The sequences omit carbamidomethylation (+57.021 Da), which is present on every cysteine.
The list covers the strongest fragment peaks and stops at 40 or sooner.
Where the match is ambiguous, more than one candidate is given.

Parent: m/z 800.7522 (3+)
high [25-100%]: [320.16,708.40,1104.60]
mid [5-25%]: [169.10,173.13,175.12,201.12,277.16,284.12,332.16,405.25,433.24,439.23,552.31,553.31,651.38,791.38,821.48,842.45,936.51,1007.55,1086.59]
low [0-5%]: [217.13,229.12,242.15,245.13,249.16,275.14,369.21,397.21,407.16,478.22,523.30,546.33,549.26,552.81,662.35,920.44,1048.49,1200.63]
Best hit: GVYIIGSSGFDSIPADLGVLYTR [0.99]
Elemental formula: C110H170N26O34 | Precursor error: -1.0 ppm | Matched intensity: 85% | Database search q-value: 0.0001 | Protein's organism: Mus musculus | Measured neutral mass: 2399.235 Da | Residues whose order the peaks leave open: G1-Y3, G6-I13, Y21-T22
Annotation:
169.10 → internal-PA
173.13 → internal-SI-CO
175.12 → y1
201.12 → internal-SI
229.12 → internal-DL
249.16 → internal-YI-CO
277.16 → internal-YI
284.12 → internal-PAD
320.16 → b3
369.21 → internal-SIPA
397.21 → internal-IPAD
405.25 → a4
407.16 → internal-SGFD
433.24 → b4
439.23 → y3
546.33 → b5
552.31 → y4
552.81 → y10++
651.38 → y5
708.40 → y6
821.48 → y7
936.51 → y8
1007.55 → y9
1086.59 → y10-H2O
1104.60 → y10
1200.63 → prec++

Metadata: Derived from Mus musculus. Sample conditions: material: whole brain lysate immunoprecipitate; treatment: control IgG IP; extract: gel plug in-gel tryptic digest. The proteins had been digested by trypsin. For these measurements the instrument was Q Exactive Plus.